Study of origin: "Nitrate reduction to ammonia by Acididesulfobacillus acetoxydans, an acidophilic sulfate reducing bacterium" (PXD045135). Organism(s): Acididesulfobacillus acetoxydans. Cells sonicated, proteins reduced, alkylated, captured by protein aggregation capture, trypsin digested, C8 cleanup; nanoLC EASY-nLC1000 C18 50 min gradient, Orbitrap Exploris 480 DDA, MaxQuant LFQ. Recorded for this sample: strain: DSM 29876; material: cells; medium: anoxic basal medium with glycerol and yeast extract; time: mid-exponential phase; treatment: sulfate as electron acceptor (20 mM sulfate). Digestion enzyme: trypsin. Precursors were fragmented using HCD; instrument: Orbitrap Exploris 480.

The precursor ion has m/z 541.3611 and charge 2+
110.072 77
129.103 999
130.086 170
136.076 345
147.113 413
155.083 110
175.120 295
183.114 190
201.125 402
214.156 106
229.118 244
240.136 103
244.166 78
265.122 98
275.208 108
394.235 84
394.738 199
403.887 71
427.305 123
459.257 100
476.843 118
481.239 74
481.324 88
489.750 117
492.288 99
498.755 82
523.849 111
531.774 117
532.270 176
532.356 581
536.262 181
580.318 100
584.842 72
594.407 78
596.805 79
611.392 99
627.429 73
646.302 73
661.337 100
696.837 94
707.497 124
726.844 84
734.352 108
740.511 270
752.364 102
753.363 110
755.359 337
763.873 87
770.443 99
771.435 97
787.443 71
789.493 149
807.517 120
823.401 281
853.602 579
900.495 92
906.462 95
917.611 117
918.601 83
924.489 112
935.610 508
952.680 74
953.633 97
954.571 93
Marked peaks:
- y1 +K, 147.113
- y2 +K, 275.208
- y5 +RPV, 627.429
- y6 +L, 740.511
- y7 +L, 853.602
- y7(2+), 427.305
- y8 +V, 952.680
- y8(2+), 476.843
- b2 +EV, 229.118
- b5 +LLR, 611.392
- b7 +PV, 807.517
- b8 +K, 935.610
- y1-H2O, 129.103
- y1-NH3, 130.086
- b7-H2O, 789.493
- b8-H2O, 917.611
- a2, 201.125
- parent-H2O(2+), 532.356
- int. RPVK, 481.324
Ranking:
* EVLLRPVKK [99%]
Theoretical neutral mass: 1080.7019 Da; Precursor mass error: +5.3 ppm; From protein: Aspartate carbamoyltransferase (pyrB, A0A8S0W9S8); Position in protein: 30-38; Species: Acididesulfobacillus acetoxydans